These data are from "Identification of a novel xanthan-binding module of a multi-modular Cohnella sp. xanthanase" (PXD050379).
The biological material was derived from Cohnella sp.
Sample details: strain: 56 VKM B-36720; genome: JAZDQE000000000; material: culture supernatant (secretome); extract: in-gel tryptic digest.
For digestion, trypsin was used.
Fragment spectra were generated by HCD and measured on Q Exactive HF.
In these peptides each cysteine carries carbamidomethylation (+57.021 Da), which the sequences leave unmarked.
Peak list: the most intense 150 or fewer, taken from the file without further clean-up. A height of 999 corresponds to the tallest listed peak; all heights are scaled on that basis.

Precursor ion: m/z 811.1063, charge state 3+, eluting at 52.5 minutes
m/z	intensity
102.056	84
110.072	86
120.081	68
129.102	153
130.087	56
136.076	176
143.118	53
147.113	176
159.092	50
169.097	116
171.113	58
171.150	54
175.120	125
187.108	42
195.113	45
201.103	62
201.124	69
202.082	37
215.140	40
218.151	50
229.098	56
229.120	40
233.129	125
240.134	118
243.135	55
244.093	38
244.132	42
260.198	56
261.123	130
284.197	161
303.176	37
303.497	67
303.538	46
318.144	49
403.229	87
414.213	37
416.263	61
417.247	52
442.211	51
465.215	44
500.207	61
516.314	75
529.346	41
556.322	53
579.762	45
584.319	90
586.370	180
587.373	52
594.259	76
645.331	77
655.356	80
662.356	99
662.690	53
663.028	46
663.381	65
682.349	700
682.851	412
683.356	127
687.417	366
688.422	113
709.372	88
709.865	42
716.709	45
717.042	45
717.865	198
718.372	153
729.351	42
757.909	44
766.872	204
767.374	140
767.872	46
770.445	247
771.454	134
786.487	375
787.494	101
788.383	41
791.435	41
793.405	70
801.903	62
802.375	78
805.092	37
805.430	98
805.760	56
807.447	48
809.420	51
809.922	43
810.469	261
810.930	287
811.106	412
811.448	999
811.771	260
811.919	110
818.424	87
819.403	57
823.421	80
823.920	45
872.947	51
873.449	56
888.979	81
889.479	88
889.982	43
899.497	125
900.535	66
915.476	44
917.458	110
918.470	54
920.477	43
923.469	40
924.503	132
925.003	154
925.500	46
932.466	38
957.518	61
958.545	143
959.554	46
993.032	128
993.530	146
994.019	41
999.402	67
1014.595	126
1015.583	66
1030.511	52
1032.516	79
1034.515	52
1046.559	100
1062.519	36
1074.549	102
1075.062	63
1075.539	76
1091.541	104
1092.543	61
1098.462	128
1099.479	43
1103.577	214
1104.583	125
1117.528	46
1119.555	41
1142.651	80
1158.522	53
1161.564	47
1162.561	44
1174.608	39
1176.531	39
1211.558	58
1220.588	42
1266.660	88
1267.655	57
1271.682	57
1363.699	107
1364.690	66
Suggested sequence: GLIYHAYVDKEQDIVTGIIQR (0.99)
Modifications: none; Theoretical neutral mass: 2430.2907 Da; Precursor mass error: +2.6 ppm; Cleavages seen: 19 of 20; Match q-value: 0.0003; Protein: Transcription termination/antitermination protein NusA (nusA, A0ABT6TH69); Residues: 124-144; Stretches of unproven order: G1-L2
Interpreted peaks: 102.056 [immonium E], 110.072 [immonium H], 136.076 [immonium Y], 143.118 [a2], 171.113 [b2], 175.120 [y1], 284.197 [b3], 303.176 [y2], 414.213 [int IYH], 416.263 [y3], 529.346 [y4], 556.322 [a5], 584.319 [b5], 586.370 [y5], 587.373 [y5 13C], 645.331 [b11^2], 655.356 [b6], 687.417 [y6], 688.422 [y6 13C], 709.372 [b12^2], 716.709 [y18^3], 717.042 [y18^3 13C], 757.909 [y13^2], 766.872 [b13^2], 767.374 [b13^2 13C], 767.872 [b13^2 13C2], 786.487 [y7], 787.494 [y7 13C], 805.092 [parent-H2O^3], 805.430 [parent-NH3^3], 805.760 [parent-NH3^3 13C], 807.447 [y14^2], 811.106 [parent^3], 818.424 [b7], 823.421 [b14^2], 823.920 [b14^2 13C], 872.947 [b15^2], 873.449 [b15^2 13C], 888.979 [y15^2], 889.479 [y15^2 13C], 889.982 [y15^2 13C2], 915.476 [y16-H2O^2], 923.469 [b16^2], 924.503 [y16^2], 925.003 [y16^2 13C], 925.500 [y16^2 13C2], 993.032 [y17^2], 993.530 [y17^2 13C], 1014.595 [y9], 1032.516 [b9], 1074.549 [y18^2], 1142.651 [y10], 1271.682 [y11]